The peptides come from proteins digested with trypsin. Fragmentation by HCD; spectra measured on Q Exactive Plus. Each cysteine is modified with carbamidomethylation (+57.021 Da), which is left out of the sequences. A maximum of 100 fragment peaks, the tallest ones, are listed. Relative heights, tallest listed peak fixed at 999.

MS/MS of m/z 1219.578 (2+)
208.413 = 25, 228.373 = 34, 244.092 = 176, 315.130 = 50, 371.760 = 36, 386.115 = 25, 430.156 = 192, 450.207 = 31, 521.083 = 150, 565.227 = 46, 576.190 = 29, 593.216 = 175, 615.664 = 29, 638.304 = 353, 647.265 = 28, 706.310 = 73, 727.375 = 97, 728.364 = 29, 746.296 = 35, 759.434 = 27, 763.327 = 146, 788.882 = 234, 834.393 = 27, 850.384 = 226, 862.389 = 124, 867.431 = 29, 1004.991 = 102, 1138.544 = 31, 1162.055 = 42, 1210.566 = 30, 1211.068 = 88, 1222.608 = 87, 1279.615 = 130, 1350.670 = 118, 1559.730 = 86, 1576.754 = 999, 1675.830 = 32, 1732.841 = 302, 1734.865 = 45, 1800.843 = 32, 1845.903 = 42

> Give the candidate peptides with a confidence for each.
DQADYIGVPEAGPFKPDHYRY
Match confidence: 99%

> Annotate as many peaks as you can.
244.09 b2, 315.13 b3, 430.16 b4, 565.23 a5, 576.19 b5-NH3, 593.22 b5, 638.30 y4, 706.31 b6, 746.30 b7-NH3, 763.33 b7, 788.88 y13(2+), 834.39 b16-H2O(2+), 850.38 y6, 862.39 b8, 1004.99 y17(2+), 1162.06 y20(2+), 1210.57 parent-H2O(2+), 1211.07 parent-NH3(2+), 1222.61 y9, 1279.62 y10, 1350.67 y11, 1559.73 y13-NH3, 1576.75 y13, 1675.83 y14, 1732.84 y15, 1800.84 b17, 1845.90 y16

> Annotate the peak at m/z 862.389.
m/z 862.389 is labelled b8, which refers to the first 8 residues (DQADYIGV), charge 1+.